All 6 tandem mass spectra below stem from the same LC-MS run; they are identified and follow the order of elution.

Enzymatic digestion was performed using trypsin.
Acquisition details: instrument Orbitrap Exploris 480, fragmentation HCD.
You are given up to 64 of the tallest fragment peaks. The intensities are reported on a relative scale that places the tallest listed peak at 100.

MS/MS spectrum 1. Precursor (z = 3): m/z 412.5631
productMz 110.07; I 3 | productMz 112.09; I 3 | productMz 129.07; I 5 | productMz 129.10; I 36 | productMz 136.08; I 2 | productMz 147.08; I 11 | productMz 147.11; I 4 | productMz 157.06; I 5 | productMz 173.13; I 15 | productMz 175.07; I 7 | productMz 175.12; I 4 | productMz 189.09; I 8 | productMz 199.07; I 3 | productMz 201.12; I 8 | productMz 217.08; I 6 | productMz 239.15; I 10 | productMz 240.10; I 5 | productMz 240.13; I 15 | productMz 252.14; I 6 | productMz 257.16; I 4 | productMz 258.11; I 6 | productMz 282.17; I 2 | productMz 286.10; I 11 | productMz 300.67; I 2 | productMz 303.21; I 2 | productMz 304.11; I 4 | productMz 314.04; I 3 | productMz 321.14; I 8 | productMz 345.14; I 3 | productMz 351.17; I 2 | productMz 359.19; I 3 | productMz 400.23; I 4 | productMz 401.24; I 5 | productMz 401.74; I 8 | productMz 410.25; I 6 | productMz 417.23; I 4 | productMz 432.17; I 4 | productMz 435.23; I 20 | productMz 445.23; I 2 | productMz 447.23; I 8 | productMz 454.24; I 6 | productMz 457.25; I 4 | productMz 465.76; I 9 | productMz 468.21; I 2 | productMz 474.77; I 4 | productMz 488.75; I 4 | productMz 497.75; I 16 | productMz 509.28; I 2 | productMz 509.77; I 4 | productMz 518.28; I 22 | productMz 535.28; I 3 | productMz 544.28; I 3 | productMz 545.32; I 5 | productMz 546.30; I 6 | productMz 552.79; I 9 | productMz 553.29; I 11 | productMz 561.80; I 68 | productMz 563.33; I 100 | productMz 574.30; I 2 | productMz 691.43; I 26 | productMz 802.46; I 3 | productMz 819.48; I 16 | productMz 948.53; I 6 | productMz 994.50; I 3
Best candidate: ISSEQKPYRK
Confidence: near certain, 99%
What each peak is:
productMz 110.07; I 3; assignment none | productMz 112.09; I 3; assignment Imm-R-NH3 | productMz 129.07; I 5; assignment none | productMz 129.10; I 36; assignment y1-H2O+ | productMz 136.08; I 2; assignment Imm-Y | productMz 147.08; I 11; assignment int. SS-CO | productMz 147.11; I 4; assignment y1+ | productMz 157.06; I 5; assignment int. SS-H2O | productMz 173.13; I 15; assignment a2+ | productMz 175.07; I 7; assignment int. SS | productMz 175.12; I 4; assignment none | productMz 189.09; I 8; assignment int. SE-CO | productMz 199.07; I 3; assignment int. SE-H2O | productMz 201.12; I 8; assignment b2+ | productMz 217.08; I 6; assignment int. SE | productMz 239.15; I 10; assignment none | productMz 240.10; I 5; assignment int. EQ-H2O | productMz 240.13; I 15; assignment none | productMz 252.14; I 6; assignment none | productMz 257.16; I 4; assignment int. QK | productMz 258.11; I 6; assignment int. EQ | productMz 282.17; I 2; assignment y4++ | productMz 286.10; I 11; assignment int. SSE-H2O | productMz 300.67; I 2; assignment none | productMz 303.21; I 2; assignment y2+ | productMz 304.11; I 4; assignment int. SSE | productMz 314.04; I 3; assignment none | productMz 321.14; I 8; assignment none | productMz 345.14; I 3; assignment int. SEQ | productMz 351.17; I 2; assignment none | productMz 359.19; I 3; assignment none | productMz 400.23; I 4; assignment none | productMz 401.24; I 5; assignment none | productMz 401.74; I 8; assignment y6-NH3++ | productMz 410.25; I 6; assignment y6++ | productMz 417.23; I 4; assignment int. PYR | productMz 432.17; I 4; assignment int. SSEQ | productMz 435.23; I 20; assignment none | productMz 445.23; I 2; assignment none | productMz 447.23; I 8; assignment none | productMz 454.24; I 6; assignment none | productMz 457.25; I 4; assignment none | productMz 465.76; I 9; assignment y7-H2O++ | productMz 468.21; I 2; assignment none | productMz 474.77; I 4; assignment y7++ | productMz 488.75; I 4; assignment none | productMz 497.75; I 16; assignment none | productMz 509.28; I 2; assignment y8-H2O++ | productMz 509.77; I 4; assignment y8-NH3++ | productMz 518.28; I 22; assignment y8++ | productMz 535.28; I 3; assignment none | productMz 544.28; I 3; assignment none | productMz 545.32; I 5; assignment none | productMz 546.30; I 6; assignment y4-NH3+ | productMz 552.79; I 9; assignment y9-H2O++ | productMz 553.29; I 11; assignment y9-NH3++ | productMz 561.80; I 68; assignment y9++ | productMz 563.33; I 100; assignment y4+ | productMz 574.30; I 2; assignment none | productMz 691.43; I 26; assignment y5+ | productMz 802.46; I 3; assignment y6-NH3+ | productMz 819.48; I 16; assignment y6+ | productMz 948.53; I 6; assignment y7+ | productMz 994.50; I 3; assignment none

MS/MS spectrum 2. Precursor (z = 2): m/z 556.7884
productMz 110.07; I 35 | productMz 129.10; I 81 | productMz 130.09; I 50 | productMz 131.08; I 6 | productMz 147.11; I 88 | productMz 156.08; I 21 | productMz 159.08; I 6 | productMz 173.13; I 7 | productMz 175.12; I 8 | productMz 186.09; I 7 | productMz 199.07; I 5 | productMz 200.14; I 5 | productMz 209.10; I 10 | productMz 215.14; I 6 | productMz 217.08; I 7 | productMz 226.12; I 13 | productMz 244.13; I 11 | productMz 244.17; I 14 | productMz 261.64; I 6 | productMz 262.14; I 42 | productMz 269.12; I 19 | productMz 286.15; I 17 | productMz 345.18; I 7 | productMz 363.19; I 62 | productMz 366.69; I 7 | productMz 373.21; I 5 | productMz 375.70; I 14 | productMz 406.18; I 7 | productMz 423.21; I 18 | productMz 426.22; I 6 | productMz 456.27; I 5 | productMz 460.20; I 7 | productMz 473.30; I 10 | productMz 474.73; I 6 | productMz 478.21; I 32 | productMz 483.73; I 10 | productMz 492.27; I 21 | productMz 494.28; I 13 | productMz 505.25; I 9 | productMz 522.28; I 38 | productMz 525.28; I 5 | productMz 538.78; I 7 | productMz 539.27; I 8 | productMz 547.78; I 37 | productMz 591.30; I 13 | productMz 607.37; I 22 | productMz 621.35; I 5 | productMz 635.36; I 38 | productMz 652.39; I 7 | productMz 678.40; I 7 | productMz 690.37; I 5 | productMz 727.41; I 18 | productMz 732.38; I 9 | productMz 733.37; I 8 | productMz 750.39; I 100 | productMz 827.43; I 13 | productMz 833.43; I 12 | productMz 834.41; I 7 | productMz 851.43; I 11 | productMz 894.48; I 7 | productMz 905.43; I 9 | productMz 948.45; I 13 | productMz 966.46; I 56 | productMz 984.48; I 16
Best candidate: ERHVIDTDK
Confidence: near certain, 99%
What each peak is:
productMz 110.07; I 35; assignment Imm-H | productMz 129.10; I 81; assignment y1-H2O+ | productMz 130.09; I 50; assignment y1-NH3+ | productMz 131.08; I 6; assignment none | productMz 147.11; I 88; assignment y1+ | productMz 156.08; I 21; assignment none | productMz 159.08; I 6; assignment none | productMz 173.13; I 7; assignment none | productMz 175.12; I 8; assignment none | productMz 186.09; I 7; assignment none | productMz 199.07; I 5; assignment int. DT-H2O | productMz 200.14; I 5; assignment none | productMz 209.10; I 10; assignment none | productMz 215.14; I 6; assignment none | productMz 217.08; I 7; assignment int. DT | productMz 226.12; I 13; assignment none | productMz 244.13; I 11; assignment y2-H2O+ | productMz 244.17; I 14; assignment none | productMz 261.64; I 6; assignment b4++ | productMz 262.14; I 42; assignment y2+ | productMz 269.12; I 19; assignment b2-NH3+ | productMz 286.15; I 17; assignment b2+ | productMz 345.18; I 7; assignment y3-H2O+ | productMz 363.19; I 62; assignment y3+ | productMz 366.69; I 7; assignment b6-H2O++ | productMz 373.21; I 5; assignment none | productMz 375.70; I 14; assignment b6++ | productMz 406.18; I 7; assignment b3-NH3+ | productMz 423.21; I 18; assignment b3+ | productMz 426.22; I 6; assignment b7++ | productMz 456.27; I 5; assignment none | productMz 460.20; I 7; assignment y4-H2O+ | productMz 473.30; I 10; assignment none | productMz 474.73; I 6; assignment b8-H2O++ | productMz 478.21; I 32; assignment y4+ | productMz 483.73; I 10; assignment b8++ | productMz 492.27; I 21; assignment y8++ | productMz 494.28; I 13; assignment a4+ | productMz 505.25; I 9; assignment b4-NH3+ | productMz 522.28; I 38; assignment b4+ | productMz 525.28; I 5; assignment none | productMz 538.78; I 7; assignment none | productMz 539.27; I 8; assignment none | productMz 547.78; I 37; assignment p-H2O++ | productMz 591.30; I 13; assignment y5+ | productMz 607.37; I 22; assignment a5+ | productMz 621.35; I 5; assignment none | productMz 635.36; I 38; assignment b5+ | productMz 652.39; I 7; assignment none | productMz 678.40; I 7; assignment none | productMz 690.37; I 5; assignment y6+ | productMz 727.41; I 18; assignment none | productMz 732.38; I 9; assignment b6-H2O+ | productMz 733.37; I 8; assignment b6-NH3+ | productMz 750.39; I 100; assignment b6+ | productMz 827.43; I 13; assignment y7+ | productMz 833.43; I 12; assignment b7-H2O+ | productMz 834.41; I 7; assignment b7-NH3+ | productMz 851.43; I 11; assignment b7+ | productMz 894.48; I 7; assignment none | productMz 905.43; I 9; assignment none | productMz 948.45; I 13; assignment b8-H2O+ | productMz 966.46; I 56; assignment b8+ | productMz 984.48; I 16; assignment none

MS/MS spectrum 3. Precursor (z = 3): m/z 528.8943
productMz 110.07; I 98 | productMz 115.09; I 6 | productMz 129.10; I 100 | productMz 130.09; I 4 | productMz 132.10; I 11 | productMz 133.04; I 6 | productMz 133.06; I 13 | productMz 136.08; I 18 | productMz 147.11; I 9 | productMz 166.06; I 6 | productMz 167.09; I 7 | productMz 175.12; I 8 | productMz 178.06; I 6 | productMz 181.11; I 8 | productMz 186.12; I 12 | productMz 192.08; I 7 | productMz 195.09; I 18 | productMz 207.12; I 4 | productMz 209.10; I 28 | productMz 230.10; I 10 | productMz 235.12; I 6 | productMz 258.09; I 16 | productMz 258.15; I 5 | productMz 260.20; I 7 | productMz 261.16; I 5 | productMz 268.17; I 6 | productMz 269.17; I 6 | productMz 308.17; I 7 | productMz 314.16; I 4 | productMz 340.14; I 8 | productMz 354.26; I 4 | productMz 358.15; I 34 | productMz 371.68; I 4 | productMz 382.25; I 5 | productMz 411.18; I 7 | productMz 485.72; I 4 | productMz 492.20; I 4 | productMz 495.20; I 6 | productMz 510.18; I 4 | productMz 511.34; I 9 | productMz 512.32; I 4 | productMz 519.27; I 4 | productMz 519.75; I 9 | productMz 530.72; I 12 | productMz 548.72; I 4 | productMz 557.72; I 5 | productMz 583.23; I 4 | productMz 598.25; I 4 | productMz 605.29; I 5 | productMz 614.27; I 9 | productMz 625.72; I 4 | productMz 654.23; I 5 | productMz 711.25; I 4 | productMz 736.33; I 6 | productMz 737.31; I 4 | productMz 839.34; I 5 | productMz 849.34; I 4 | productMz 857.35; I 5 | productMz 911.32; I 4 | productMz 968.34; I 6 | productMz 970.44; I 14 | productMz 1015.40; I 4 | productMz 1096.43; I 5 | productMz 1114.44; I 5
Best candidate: YGHPC[+57.0215]PHC[+57.0215]DGSGKI
Confidence: very likely, 90%
What each peak is:
productMz 110.07; I 98; assignment Imm-H | productMz 115.09; I 6; assignment none | productMz 129.10; I 100; assignment none | productMz 130.09; I 4; assignment none | productMz 132.10; I 11; assignment y1+ | productMz 133.04; I 6; assignment Imm-C(cam) | productMz 133.06; I 13; assignment none | productMz 136.08; I 18; assignment Imm-Y | productMz 147.11; I 9; assignment none | productMz 166.06; I 6; assignment none | productMz 167.09; I 7; assignment none | productMz 175.12; I 8; assignment none | productMz 178.06; I 6; assignment none | productMz 181.11; I 8; assignment none | productMz 186.12; I 12; assignment none | productMz 192.08; I 7; assignment none | productMz 195.09; I 18; assignment none | productMz 207.12; I 4; assignment none | productMz 209.10; I 28; assignment none | productMz 230.10; I 10; assignment none | productMz 235.12; I 6; assignment none | productMz 258.09; I 16; assignment none | productMz 258.15; I 5; assignment none | productMz 260.20; I 7; assignment y2+ | productMz 261.16; I 5; assignment none | productMz 268.17; I 6; assignment none | productMz 269.17; I 6; assignment none | productMz 308.17; I 7; assignment none | productMz 314.16; I 4; assignment none | productMz 340.14; I 8; assignment b3-H2O+ | productMz 354.26; I 4; assignment none | productMz 358.15; I 34; assignment b3+ | productMz 371.68; I 4; assignment none | productMz 382.25; I 5; assignment none | productMz 411.18; I 7; assignment none | productMz 485.72; I 4; assignment y9++ | productMz 492.20; I 4; assignment int. HPC[+57.0215]P | productMz 495.20; I 6; assignment none | productMz 510.18; I 4; assignment int. PHC[+57.0215]D | productMz 511.34; I 9; assignment none | productMz 512.32; I 4; assignment none | productMz 519.27; I 4; assignment none | productMz 519.75; I 9; assignment none | productMz 530.72; I 12; assignment none | productMz 548.72; I 4; assignment none | productMz 557.72; I 5; assignment none | productMz 583.23; I 4; assignment none | productMz 598.25; I 4; assignment none | productMz 605.29; I 5; assignment none | productMz 614.27; I 9; assignment y11++ | productMz 625.72; I 4; assignment b11-H2O++ | productMz 654.23; I 5; assignment b12-H2O++ | productMz 711.25; I 4; assignment none | productMz 736.33; I 6; assignment y7+ | productMz 737.31; I 4; assignment none | productMz 839.34; I 5; assignment none | productMz 849.34; I 4; assignment b7+ | productMz 857.35; I 5; assignment none | productMz 911.32; I 4; assignment none | productMz 968.34; I 6; assignment none | productMz 970.44; I 14; assignment y9+ | productMz 1015.40; I 4; assignment none | productMz 1096.43; I 5; assignment none | productMz 1114.44; I 5; assignment none

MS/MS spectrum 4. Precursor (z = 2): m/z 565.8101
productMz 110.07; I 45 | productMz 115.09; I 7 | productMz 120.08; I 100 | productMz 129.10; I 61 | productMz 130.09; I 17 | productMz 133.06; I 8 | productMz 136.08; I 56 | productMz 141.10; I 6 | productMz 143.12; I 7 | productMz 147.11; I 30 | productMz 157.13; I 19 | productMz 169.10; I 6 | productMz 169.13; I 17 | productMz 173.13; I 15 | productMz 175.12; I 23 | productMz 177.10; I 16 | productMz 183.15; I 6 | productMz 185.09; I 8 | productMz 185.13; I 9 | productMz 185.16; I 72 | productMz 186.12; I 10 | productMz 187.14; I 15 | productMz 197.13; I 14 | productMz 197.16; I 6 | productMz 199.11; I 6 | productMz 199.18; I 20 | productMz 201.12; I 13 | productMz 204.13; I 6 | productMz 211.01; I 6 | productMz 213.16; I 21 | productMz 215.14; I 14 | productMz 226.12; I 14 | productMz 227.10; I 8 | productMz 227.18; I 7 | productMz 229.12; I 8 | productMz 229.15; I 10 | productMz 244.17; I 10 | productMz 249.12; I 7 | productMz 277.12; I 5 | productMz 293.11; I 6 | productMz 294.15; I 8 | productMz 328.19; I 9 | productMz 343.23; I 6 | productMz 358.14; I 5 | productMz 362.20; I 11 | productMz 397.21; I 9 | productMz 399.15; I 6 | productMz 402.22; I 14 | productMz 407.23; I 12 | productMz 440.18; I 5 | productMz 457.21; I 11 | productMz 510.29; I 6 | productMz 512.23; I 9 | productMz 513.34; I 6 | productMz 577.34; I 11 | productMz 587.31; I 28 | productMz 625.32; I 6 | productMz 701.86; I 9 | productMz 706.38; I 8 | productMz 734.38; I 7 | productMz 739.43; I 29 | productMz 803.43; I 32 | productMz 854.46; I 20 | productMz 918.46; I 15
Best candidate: VIDPEGIIM[+15.9949]K
Confidence: near certain, 99%
What each peak is:
productMz 110.07; I 45; assignment none | productMz 115.09; I 7; assignment none | productMz 120.08; I 100; assignment none | productMz 129.10; I 61; assignment y1-H2O+ | productMz 130.09; I 17; assignment y1-NH3+ | productMz 133.06; I 8; assignment none | productMz 136.08; I 56; assignment none | productMz 141.10; I 6; assignment none | productMz 143.12; I 7; assignment none | productMz 147.11; I 30; assignment y1+ | productMz 157.13; I 19; assignment none | productMz 169.10; I 6; assignment none | productMz 169.13; I 17; assignment none | productMz 173.13; I 15; assignment none | productMz 175.12; I 23; assignment none | productMz 177.10; I 16; assignment none | productMz 183.15; I 6; assignment none | productMz 185.09; I 8; assignment none | productMz 185.13; I 9; assignment none | productMz 185.16; I 72; assignment a2+ | productMz 186.12; I 10; assignment none | productMz 187.14; I 15; assignment none | productMz 197.13; I 14; assignment none | productMz 197.16; I 6; assignment none | productMz 199.11; I 6; assignment none | productMz 199.18; I 20; assignment none | productMz 201.12; I 13; assignment none | productMz 204.13; I 6; assignment none | productMz 211.01; I 6; assignment none | productMz 213.16; I 21; assignment b2+ | productMz 215.14; I 14; assignment none | productMz 226.12; I 14; assignment none | productMz 227.10; I 8; assignment none | productMz 227.18; I 7; assignment none | productMz 229.12; I 8; assignment none | productMz 229.15; I 10; assignment none | productMz 244.17; I 10; assignment none | productMz 249.12; I 7; assignment none | productMz 277.12; I 5; assignment y2-NH3+ | productMz 293.11; I 6; assignment none | productMz 294.15; I 8; assignment y2+ | productMz 328.19; I 9; assignment b3+ | productMz 343.23; I 6; assignment y3-CH4SO+ | productMz 358.14; I 5; assignment none | productMz 362.20; I 11; assignment none | productMz 397.21; I 9; assignment int. PEGI | productMz 399.15; I 6; assignment int. DPEG | productMz 402.22; I 14; assignment y7++ | productMz 407.23; I 12; assignment y3+ | productMz 440.18; I 5; assignment none | productMz 457.21; I 11; assignment none | productMz 510.29; I 6; assignment int. PEGII | productMz 512.23; I 9; assignment none | productMz 513.34; I 6; assignment y5-CH4SO+ | productMz 577.34; I 11; assignment y5+ | productMz 587.31; I 28; assignment none | productMz 625.32; I 6; assignment none | productMz 701.86; I 9; assignment none | productMz 706.38; I 8; assignment y6+ | productMz 734.38; I 7; assignment none | productMz 739.43; I 29; assignment y7-CH4SO+ | productMz 803.43; I 32; assignment y7+ | productMz 854.46; I 20; assignment y8-CH4SO+ | productMz 918.46; I 15; assignment y8+

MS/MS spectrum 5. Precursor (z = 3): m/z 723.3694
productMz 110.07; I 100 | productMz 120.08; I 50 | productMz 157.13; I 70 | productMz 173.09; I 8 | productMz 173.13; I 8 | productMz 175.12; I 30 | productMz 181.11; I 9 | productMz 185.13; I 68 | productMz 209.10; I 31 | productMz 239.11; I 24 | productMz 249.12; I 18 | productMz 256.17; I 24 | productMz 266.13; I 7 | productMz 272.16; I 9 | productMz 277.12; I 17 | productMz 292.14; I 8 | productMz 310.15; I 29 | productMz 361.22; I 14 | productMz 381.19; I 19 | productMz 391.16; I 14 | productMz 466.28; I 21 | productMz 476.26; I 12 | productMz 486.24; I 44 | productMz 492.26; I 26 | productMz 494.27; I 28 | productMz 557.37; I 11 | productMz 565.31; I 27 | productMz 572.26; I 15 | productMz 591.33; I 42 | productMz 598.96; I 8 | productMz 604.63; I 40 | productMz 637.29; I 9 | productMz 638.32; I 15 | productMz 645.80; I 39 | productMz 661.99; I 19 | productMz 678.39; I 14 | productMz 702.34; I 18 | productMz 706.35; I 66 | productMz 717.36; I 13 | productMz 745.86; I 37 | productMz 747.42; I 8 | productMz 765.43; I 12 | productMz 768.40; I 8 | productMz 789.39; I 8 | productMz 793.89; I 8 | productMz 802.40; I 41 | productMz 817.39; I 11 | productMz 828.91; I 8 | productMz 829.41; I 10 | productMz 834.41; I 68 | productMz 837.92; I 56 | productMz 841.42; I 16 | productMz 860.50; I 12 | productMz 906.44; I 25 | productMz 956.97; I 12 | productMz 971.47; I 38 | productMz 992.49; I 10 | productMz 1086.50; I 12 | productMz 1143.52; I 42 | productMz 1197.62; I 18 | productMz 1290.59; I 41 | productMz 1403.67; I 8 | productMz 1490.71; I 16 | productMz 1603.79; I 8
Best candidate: ALATHALSIFGDHQDVMSVR
Confidence: near certain, 99%
What each peak is:
productMz 110.07; I 100; assignment Imm-H | productMz 120.08; I 50; assignment Imm-F | productMz 157.13; I 70; assignment a2+ | productMz 173.09; I 8; assignment int. AT | productMz 173.13; I 8; assignment none | productMz 175.12; I 30; assignment y1+ | productMz 181.11; I 9; assignment int. HA-CO | productMz 185.13; I 68; assignment b2+ | productMz 209.10; I 31; assignment int. HA | productMz 239.11; I 24; assignment int. TH | productMz 249.12; I 18; assignment none | productMz 256.17; I 24; assignment b3+ | productMz 266.13; I 7; assignment int. HQ | productMz 272.16; I 9; assignment int. ALS | productMz 277.12; I 17; assignment none | productMz 292.14; I 8; assignment int. ATH-H2O | productMz 310.15; I 29; assignment int. ATH | productMz 361.22; I 14; assignment y3+ | productMz 381.19; I 19; assignment int. ATHA | productMz 391.16; I 14; assignment none | productMz 466.28; I 21; assignment a5+ | productMz 476.26; I 12; assignment b5-H2O+ | productMz 486.24; I 44; assignment y8++ | productMz 492.26; I 26; assignment y4+ | productMz 494.27; I 28; assignment b5+ | productMz 557.37; I 11; assignment none | productMz 565.31; I 27; assignment b6+ | productMz 572.26; I 15; assignment y10++ | productMz 591.33; I 42; assignment y5+ | productMz 598.96; I 8; assignment none | productMz 604.63; I 40; assignment none | productMz 637.29; I 9; assignment y11-NH3++ | productMz 638.32; I 15; assignment y17+++ | productMz 645.80; I 39; assignment y11++ | productMz 661.99; I 19; assignment y18+++ | productMz 678.39; I 14; assignment b7+ | productMz 702.34; I 18; assignment y12++ | productMz 706.35; I 66; assignment y6+ | productMz 717.36; I 13; assignment p-H2O+++ | productMz 745.86; I 37; assignment y13++ | productMz 747.42; I 8; assignment none | productMz 765.43; I 12; assignment b8+ | productMz 768.40; I 8; assignment none | productMz 789.39; I 8; assignment b15++ | productMz 793.89; I 8; assignment y14-NH3++ | productMz 802.40; I 41; assignment y14++ | productMz 817.39; I 11; assignment y7-NH3+ | productMz 828.91; I 8; assignment y15-H2O++ | productMz 829.41; I 10; assignment y15-NH3++ | productMz 834.41; I 68; assignment y7+ | productMz 837.92; I 56; assignment y15++ | productMz 841.42; I 16; assignment none | productMz 860.50; I 12; assignment b9-H2O+ | productMz 906.44; I 25; assignment y16++ | productMz 956.97; I 12; assignment y17++ | productMz 971.47; I 38; assignment y8+ | productMz 992.49; I 10; assignment y18++ | productMz 1086.50; I 12; assignment y9+ | productMz 1143.52; I 42; assignment y10+ | productMz 1197.62; I 18; assignment b12+ | productMz 1290.59; I 41; assignment y11+ | productMz 1403.67; I 8; assignment y12+ | productMz 1490.71; I 16; assignment y13+ | productMz 1603.79; I 8; assignment y14+

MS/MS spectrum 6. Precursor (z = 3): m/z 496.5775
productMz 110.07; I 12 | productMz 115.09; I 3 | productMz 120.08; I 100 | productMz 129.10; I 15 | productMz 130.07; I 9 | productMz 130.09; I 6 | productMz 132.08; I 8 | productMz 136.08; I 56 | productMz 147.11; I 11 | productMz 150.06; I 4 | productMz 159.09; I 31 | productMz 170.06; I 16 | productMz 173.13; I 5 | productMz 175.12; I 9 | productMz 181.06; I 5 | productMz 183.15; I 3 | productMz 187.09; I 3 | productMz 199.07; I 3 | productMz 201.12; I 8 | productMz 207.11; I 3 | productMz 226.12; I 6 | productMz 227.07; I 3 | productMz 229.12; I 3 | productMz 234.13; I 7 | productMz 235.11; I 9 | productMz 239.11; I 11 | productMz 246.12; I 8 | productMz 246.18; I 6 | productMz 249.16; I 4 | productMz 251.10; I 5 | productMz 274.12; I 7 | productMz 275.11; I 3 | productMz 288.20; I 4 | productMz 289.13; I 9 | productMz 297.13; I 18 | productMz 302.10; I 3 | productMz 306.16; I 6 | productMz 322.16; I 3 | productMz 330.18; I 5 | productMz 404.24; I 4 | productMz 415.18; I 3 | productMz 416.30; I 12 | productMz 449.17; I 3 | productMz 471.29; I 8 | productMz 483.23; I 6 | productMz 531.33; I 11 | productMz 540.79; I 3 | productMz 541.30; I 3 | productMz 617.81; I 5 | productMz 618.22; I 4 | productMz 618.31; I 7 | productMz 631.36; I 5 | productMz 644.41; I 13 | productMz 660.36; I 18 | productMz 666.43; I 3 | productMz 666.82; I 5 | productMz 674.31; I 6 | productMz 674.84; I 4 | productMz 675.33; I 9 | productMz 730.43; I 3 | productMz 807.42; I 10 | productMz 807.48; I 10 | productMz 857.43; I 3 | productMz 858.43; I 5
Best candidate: EDYSWYLDLRK
Confidence: near certain, 99%
What each peak is:
productMz 110.07; I 12; assignment none | productMz 115.09; I 3; assignment none | productMz 120.08; I 100; assignment none | productMz 129.10; I 15; assignment y1-H2O+ | productMz 130.07; I 9; assignment none | productMz 130.09; I 6; assignment y1-NH3+ | productMz 132.08; I 8; assignment none | productMz 136.08; I 56; assignment Imm-Y | productMz 147.11; I 11; assignment y1+ | productMz 150.06; I 4; assignment none | productMz 159.09; I 31; assignment Imm-W | productMz 170.06; I 16; assignment none | productMz 173.13; I 5; assignment none | productMz 175.12; I 9; assignment none | productMz 181.06; I 5; assignment none | productMz 183.15; I 3; assignment none | productMz 187.09; I 3; assignment none | productMz 199.07; I 3; assignment none | productMz 201.12; I 8; assignment none | productMz 207.11; I 3; assignment none | productMz 226.12; I 6; assignment none | productMz 227.07; I 3; assignment b2-H2O+ | productMz 229.12; I 3; assignment none | productMz 234.13; I 7; assignment none | productMz 235.11; I 9; assignment none | productMz 239.11; I 11; assignment none | productMz 246.12; I 8; assignment none | productMz 246.18; I 6; assignment none | productMz 249.16; I 4; assignment none | productMz 251.10; I 5; assignment none | productMz 274.12; I 7; assignment none | productMz 275.11; I 3; assignment none | productMz 288.20; I 4; assignment none | productMz 289.13; I 9; assignment none | productMz 297.13; I 18; assignment none | productMz 302.10; I 3; assignment none | productMz 306.16; I 6; assignment none | productMz 322.16; I 3; assignment none | productMz 330.18; I 5; assignment none | productMz 404.24; I 4; assignment y6++ | productMz 415.18; I 3; assignment none | productMz 416.30; I 12; assignment y3+ | productMz 449.17; I 3; assignment none | productMz 471.29; I 8; assignment none | productMz 483.23; I 6; assignment none | productMz 531.33; I 11; assignment y4+ | productMz 540.79; I 3; assignment y8++ | productMz 541.30; I 3; assignment none | productMz 617.81; I 5; assignment none | productMz 618.22; I 4; assignment none | productMz 618.31; I 7; assignment none | productMz 631.36; I 5; assignment none | productMz 644.41; I 13; assignment y5+ | productMz 660.36; I 18; assignment none | productMz 666.43; I 3; assignment none | productMz 666.82; I 5; assignment none | productMz 674.31; I 6; assignment none | productMz 674.84; I 4; assignment none | productMz 675.33; I 9; assignment none | productMz 730.43; I 3; assignment none | productMz 807.42; I 10; assignment none | productMz 807.48; I 10; assignment y6+ | productMz 857.43; I 3; assignment none | productMz 858.43; I 5; assignment none